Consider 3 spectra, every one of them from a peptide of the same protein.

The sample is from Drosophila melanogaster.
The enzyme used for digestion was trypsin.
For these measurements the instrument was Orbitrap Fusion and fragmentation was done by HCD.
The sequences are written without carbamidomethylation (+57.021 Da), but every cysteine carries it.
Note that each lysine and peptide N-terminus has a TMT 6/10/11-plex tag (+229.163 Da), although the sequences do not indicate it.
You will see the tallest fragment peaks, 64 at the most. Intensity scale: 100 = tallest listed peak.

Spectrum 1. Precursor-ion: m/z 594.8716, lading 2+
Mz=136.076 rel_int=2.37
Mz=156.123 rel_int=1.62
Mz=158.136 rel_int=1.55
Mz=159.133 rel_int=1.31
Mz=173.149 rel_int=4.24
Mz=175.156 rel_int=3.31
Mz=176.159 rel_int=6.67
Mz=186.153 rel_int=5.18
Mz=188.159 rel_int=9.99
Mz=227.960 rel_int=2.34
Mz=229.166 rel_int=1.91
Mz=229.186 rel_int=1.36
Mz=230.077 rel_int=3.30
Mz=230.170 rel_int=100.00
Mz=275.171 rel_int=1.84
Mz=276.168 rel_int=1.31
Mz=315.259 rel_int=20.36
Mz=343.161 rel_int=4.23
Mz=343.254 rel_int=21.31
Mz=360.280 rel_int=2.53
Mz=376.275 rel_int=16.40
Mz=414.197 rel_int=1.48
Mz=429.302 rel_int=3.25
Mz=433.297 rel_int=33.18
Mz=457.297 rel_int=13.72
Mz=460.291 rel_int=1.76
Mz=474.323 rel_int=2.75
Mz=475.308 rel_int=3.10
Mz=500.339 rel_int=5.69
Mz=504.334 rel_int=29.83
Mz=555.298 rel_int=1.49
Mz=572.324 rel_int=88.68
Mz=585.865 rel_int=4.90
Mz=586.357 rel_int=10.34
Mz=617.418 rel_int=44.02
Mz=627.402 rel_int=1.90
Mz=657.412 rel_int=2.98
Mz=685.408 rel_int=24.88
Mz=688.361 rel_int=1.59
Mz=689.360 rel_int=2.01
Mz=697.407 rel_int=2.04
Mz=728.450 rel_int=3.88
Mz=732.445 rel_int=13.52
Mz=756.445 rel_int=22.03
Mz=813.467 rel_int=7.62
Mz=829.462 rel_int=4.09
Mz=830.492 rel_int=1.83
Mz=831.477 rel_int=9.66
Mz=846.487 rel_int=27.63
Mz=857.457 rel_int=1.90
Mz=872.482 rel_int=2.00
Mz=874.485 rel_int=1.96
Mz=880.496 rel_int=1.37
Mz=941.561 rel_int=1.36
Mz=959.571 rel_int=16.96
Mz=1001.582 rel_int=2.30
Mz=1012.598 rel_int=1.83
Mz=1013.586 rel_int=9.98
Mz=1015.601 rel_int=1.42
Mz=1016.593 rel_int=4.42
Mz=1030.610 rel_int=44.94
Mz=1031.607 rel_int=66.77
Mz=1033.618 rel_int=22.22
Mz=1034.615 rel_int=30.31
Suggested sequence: LNDLAGK (almost certain)
Fragment ions:
Mz=136.076 rel_int=2.37 ion=none
Mz=156.123 rel_int=1.62 ion=none
Mz=158.136 rel_int=1.55 ion=none
Mz=159.133 rel_int=1.31 ion=none
Mz=173.149 rel_int=4.24 ion=none
Mz=175.156 rel_int=3.31 ion=none
Mz=176.159 rel_int=6.67 ion=none
Mz=186.153 rel_int=5.18 ion=none
Mz=188.159 rel_int=9.99 ion=none
Mz=227.960 rel_int=2.34 ion=none
Mz=229.166 rel_int=1.91 ion=none
Mz=229.186 rel_int=1.36 ion=none
Mz=230.077 rel_int=3.30 ion=internal ND
Mz=230.170 rel_int=100.00 ion=cleaved tag
Mz=275.171 rel_int=1.84 ion=none
Mz=276.168 rel_int=1.31 ion=none
Mz=315.259 rel_int=20.36 ion=a1
Mz=343.161 rel_int=4.23 ion=internal NDL
Mz=343.254 rel_int=21.31 ion=b1
Mz=360.280 rel_int=2.53 ion=none
Mz=376.275 rel_int=16.40 ion=y1
Mz=414.197 rel_int=1.48 ion=internal NDLA
Mz=429.302 rel_int=3.25 ion=a2
Mz=433.297 rel_int=33.18 ion=y2
Mz=457.297 rel_int=13.72 ion=b2
Mz=460.291 rel_int=1.76 ion=none
Mz=474.323 rel_int=2.75 ion=none
Mz=475.308 rel_int=3.10 ion=none
Mz=500.339 rel_int=5.69 ion=none
Mz=504.334 rel_int=29.83 ion=y3
Mz=555.298 rel_int=1.49 ion=b3-NH3
Mz=572.324 rel_int=88.68 ion=b3
Mz=585.865 rel_int=4.90 ion=precursor-H2O++
Mz=586.357 rel_int=10.34 ion=precursor-NH3++
Mz=617.418 rel_int=44.02 ion=y4
Mz=627.402 rel_int=1.90 ion=none
Mz=657.412 rel_int=2.98 ion=a4
Mz=685.408 rel_int=24.88 ion=b4
Mz=688.361 rel_int=1.59 ion=none
Mz=689.360 rel_int=2.01 ion=none
Mz=697.407 rel_int=2.04 ion=none
Mz=728.450 rel_int=3.88 ion=a5
Mz=732.445 rel_int=13.52 ion=y5
Mz=756.445 rel_int=22.03 ion=b5
Mz=813.467 rel_int=7.62 ion=b6
Mz=829.462 rel_int=4.09 ion=y6-NH3
Mz=830.492 rel_int=1.83 ion=none
Mz=831.477 rel_int=9.66 ion=none
Mz=846.487 rel_int=27.63 ion=y6
Mz=857.457 rel_int=1.90 ion=none
Mz=872.482 rel_int=2.00 ion=none
Mz=874.485 rel_int=1.96 ion=none
Mz=880.496 rel_int=1.37 ion=none
Mz=941.561 rel_int=1.36 ion=none
Mz=959.571 rel_int=16.96 ion=none
Mz=1001.582 rel_int=2.30 ion=none
Mz=1012.598 rel_int=1.83 ion=none
Mz=1013.586 rel_int=9.98 ion=none
Mz=1015.601 rel_int=1.42 ion=none
Mz=1016.593 rel_int=4.42 ion=none
Mz=1030.610 rel_int=44.94 ion=none
Mz=1031.607 rel_int=66.77 ion=none
Mz=1033.618 rel_int=22.22 ion=none
Mz=1034.615 rel_int=30.31 ion=none

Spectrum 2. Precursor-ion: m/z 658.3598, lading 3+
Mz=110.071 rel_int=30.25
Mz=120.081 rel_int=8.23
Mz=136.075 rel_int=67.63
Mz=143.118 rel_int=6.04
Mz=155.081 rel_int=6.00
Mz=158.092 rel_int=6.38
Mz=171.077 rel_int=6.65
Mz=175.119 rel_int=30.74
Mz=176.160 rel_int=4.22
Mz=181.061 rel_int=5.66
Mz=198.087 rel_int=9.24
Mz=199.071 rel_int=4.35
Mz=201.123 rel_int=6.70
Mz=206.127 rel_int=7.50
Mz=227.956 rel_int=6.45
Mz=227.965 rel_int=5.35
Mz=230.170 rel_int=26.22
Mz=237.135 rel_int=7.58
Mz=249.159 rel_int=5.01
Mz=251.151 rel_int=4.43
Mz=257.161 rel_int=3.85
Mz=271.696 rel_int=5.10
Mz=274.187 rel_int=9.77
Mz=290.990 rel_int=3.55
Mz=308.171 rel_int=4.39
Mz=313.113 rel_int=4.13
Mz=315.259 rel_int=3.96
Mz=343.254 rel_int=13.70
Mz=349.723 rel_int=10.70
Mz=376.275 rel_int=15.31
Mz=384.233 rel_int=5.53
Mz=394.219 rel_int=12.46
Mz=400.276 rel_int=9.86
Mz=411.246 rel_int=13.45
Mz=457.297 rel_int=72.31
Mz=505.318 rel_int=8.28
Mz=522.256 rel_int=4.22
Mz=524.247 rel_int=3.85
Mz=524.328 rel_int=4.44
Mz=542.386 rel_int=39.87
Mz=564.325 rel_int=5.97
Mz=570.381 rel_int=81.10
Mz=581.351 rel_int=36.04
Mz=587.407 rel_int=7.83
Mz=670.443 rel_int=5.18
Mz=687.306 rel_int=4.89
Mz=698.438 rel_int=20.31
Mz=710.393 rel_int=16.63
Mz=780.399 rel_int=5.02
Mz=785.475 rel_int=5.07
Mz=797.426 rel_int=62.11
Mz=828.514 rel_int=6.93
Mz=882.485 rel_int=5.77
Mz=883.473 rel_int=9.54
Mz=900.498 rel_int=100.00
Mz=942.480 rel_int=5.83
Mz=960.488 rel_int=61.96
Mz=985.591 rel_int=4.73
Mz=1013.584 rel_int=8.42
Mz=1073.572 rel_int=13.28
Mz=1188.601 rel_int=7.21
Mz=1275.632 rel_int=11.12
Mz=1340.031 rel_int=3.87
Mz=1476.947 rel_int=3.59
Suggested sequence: LGGIQSDIYSEGLHVR (almost certain)
Fragment ions:
Mz=110.071 rel_int=30.25 ion=imm H
Mz=120.081 rel_int=8.23 ion=none
Mz=136.075 rel_int=67.63 ion=imm Y
Mz=143.118 rel_int=6.04 ion=none
Mz=155.081 rel_int=6.00 ion=none
Mz=158.092 rel_int=6.38 ion=y1-NH3
Mz=171.077 rel_int=6.65 ion=none
Mz=175.119 rel_int=30.74 ion=y1
Mz=176.160 rel_int=4.22 ion=none
Mz=181.061 rel_int=5.66 ion=none
Mz=198.087 rel_int=9.24 ion=none
Mz=199.071 rel_int=4.35 ion=none
Mz=201.123 rel_int=6.70 ion=none
Mz=206.127 rel_int=7.50 ion=y3++
Mz=227.956 rel_int=6.45 ion=none
Mz=227.965 rel_int=5.35 ion=none
Mz=230.170 rel_int=26.22 ion=cleaved tag
Mz=237.135 rel_int=7.58 ion=internal HV
Mz=249.159 rel_int=5.01 ion=none
Mz=251.151 rel_int=4.43 ion=internal LH
Mz=257.161 rel_int=3.85 ion=y2-NH3
Mz=271.696 rel_int=5.10 ion=none
Mz=274.187 rel_int=9.77 ion=y2
Mz=290.990 rel_int=3.55 ion=none
Mz=308.171 rel_int=4.39 ion=internal GLH
Mz=313.113 rel_int=4.13 ion=none
Mz=315.259 rel_int=3.96 ion=a1
Mz=343.254 rel_int=13.70 ion=b1
Mz=349.723 rel_int=10.70 ion=none
Mz=376.275 rel_int=15.31 ion=none
Mz=384.233 rel_int=5.53 ion=none
Mz=394.219 rel_int=12.46 ion=y3-NH3
Mz=400.276 rel_int=9.86 ion=b2
Mz=411.246 rel_int=13.45 ion=y3
Mz=457.297 rel_int=72.31 ion=b3
Mz=505.318 rel_int=8.28 ion=none
Mz=522.256 rel_int=4.22 ion=none
Mz=524.247 rel_int=3.85 ion=none
Mz=524.328 rel_int=4.44 ion=y4
Mz=542.386 rel_int=39.87 ion=a4
Mz=564.325 rel_int=5.97 ion=y5-NH3
Mz=570.381 rel_int=81.10 ion=b4
Mz=581.351 rel_int=36.04 ion=y5
Mz=587.407 rel_int=7.83 ion=none
Mz=670.443 rel_int=5.18 ion=a5
Mz=687.306 rel_int=4.89 ion=none
Mz=698.438 rel_int=20.31 ion=b5
Mz=710.393 rel_int=16.63 ion=y6
Mz=780.399 rel_int=5.02 ion=y7-NH3
Mz=785.475 rel_int=5.07 ion=b6
Mz=797.426 rel_int=62.11 ion=y7
Mz=828.514 rel_int=6.93 ion=none
Mz=882.485 rel_int=5.77 ion=b7-H2O
Mz=883.473 rel_int=9.54 ion=b7-NH3
Mz=900.498 rel_int=100.00 ion=b7
Mz=942.480 rel_int=5.83 ion=y8-H2O
Mz=960.488 rel_int=61.96 ion=y8
Mz=985.591 rel_int=4.73 ion=a8
Mz=1013.584 rel_int=8.42 ion=b8
Mz=1073.572 rel_int=13.28 ion=y9
Mz=1188.601 rel_int=7.21 ion=y10
Mz=1275.632 rel_int=11.12 ion=y11
Mz=1340.031 rel_int=3.87 ion=none
Mz=1476.947 rel_int=3.59 ion=none

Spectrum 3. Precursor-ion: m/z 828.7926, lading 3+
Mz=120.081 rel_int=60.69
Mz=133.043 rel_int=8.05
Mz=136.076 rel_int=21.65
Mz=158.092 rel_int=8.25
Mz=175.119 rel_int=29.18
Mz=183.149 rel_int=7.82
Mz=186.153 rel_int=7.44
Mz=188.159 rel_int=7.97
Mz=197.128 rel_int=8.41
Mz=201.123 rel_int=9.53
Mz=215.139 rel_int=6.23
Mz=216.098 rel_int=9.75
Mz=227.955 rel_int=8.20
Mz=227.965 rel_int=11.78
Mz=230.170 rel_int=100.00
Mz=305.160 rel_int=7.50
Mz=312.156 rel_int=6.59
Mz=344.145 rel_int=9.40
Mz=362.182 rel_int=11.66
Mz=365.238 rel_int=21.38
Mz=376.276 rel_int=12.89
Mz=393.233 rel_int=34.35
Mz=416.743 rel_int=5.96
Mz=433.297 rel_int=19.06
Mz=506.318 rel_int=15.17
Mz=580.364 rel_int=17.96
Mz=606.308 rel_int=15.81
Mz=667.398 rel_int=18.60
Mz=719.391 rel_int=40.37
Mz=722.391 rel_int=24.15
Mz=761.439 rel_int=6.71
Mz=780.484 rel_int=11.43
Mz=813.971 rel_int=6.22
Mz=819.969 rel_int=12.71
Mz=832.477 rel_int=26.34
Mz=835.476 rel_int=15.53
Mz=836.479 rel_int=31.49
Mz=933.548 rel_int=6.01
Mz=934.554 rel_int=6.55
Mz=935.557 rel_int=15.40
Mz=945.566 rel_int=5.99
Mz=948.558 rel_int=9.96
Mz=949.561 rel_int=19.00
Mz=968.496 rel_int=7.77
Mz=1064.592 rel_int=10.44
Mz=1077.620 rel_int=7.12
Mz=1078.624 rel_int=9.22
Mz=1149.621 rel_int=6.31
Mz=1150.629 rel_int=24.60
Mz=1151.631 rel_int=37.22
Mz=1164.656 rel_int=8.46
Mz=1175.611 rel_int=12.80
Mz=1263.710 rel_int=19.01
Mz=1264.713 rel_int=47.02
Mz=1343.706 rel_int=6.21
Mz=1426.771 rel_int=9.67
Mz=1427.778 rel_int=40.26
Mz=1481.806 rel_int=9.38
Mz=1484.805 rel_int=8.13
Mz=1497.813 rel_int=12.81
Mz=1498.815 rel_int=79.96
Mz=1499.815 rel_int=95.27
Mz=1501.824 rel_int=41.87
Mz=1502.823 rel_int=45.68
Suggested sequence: DFNIILDDVSLTELSFGK (almost certain)
Fragment ions:
Mz=120.081 rel_int=60.69 ion=imm F
Mz=133.043 rel_int=8.05 ion=none
Mz=136.076 rel_int=21.65 ion=none
Mz=158.092 rel_int=8.25 ion=none
Mz=175.119 rel_int=29.18 ion=none
Mz=183.149 rel_int=7.82 ion=none
Mz=186.153 rel_int=7.44 ion=none
Mz=188.159 rel_int=7.97 ion=none
Mz=197.128 rel_int=8.41 ion=none
Mz=201.123 rel_int=9.53 ion=none
Mz=215.139 rel_int=6.23 ion=none
Mz=216.098 rel_int=9.75 ion=none
Mz=227.955 rel_int=8.20 ion=none
Mz=227.965 rel_int=11.78 ion=none
Mz=230.170 rel_int=100.00 ion=cleaved tag
Mz=305.160 rel_int=7.50 ion=none
Mz=312.156 rel_int=6.59 ion=none
Mz=344.145 rel_int=9.40 ion=none
Mz=362.182 rel_int=11.66 ion=none
Mz=365.238 rel_int=21.38 ion=none
Mz=376.276 rel_int=12.89 ion=y1
Mz=393.233 rel_int=34.35 ion=none
Mz=416.743 rel_int=5.96 ion=none
Mz=433.297 rel_int=19.06 ion=y2
Mz=506.318 rel_int=15.17 ion=none
Mz=580.364 rel_int=17.96 ion=y3
Mz=606.308 rel_int=15.81 ion=b3
Mz=667.398 rel_int=18.60 ion=y4
Mz=719.391 rel_int=40.37 ion=b4
Mz=722.391 rel_int=24.15 ion=none
Mz=761.439 rel_int=6.71 ion=none
Mz=780.484 rel_int=11.43 ion=y5
Mz=813.971 rel_int=6.22 ion=none
Mz=819.969 rel_int=12.71 ion=none
Mz=832.477 rel_int=26.34 ion=b5
Mz=835.476 rel_int=15.53 ion=none
Mz=836.479 rel_int=31.49 ion=none
Mz=933.548 rel_int=6.01 ion=none
Mz=934.554 rel_int=6.55 ion=none
Mz=935.557 rel_int=15.40 ion=none
Mz=945.566 rel_int=5.99 ion=b6
Mz=948.558 rel_int=9.96 ion=none
Mz=949.561 rel_int=19.00 ion=none
Mz=968.496 rel_int=7.77 ion=none
Mz=1064.592 rel_int=10.44 ion=none
Mz=1077.620 rel_int=7.12 ion=none
Mz=1078.624 rel_int=9.22 ion=none
Mz=1149.621 rel_int=6.31 ion=none
Mz=1150.629 rel_int=24.60 ion=none
Mz=1151.631 rel_int=37.22 ion=none
Mz=1164.656 rel_int=8.46 ion=none
Mz=1175.611 rel_int=12.80 ion=b8
Mz=1263.710 rel_int=19.01 ion=none
Mz=1264.713 rel_int=47.02 ion=none
Mz=1343.706 rel_int=6.21 ion=b10-H2O
Mz=1426.771 rel_int=9.67 ion=none
Mz=1427.778 rel_int=40.26 ion=none
Mz=1481.806 rel_int=9.38 ion=none
Mz=1484.805 rel_int=8.13 ion=none
Mz=1497.813 rel_int=12.81 ion=none
Mz=1498.815 rel_int=79.96 ion=none
Mz=1499.815 rel_int=95.27 ion=none
Mz=1501.824 rel_int=41.87 ion=none
Mz=1502.823 rel_int=45.68 ion=none

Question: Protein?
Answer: Prohibitin (Phb2, A8DYI6).

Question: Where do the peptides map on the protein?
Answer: LNDLAGK (6-12), LGGIQSDIYSEGLHVR (57-72), DFNIILDDVSLTELSFGK (175-192).

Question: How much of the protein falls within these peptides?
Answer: Residue count: 41 covered of 338 total (12%).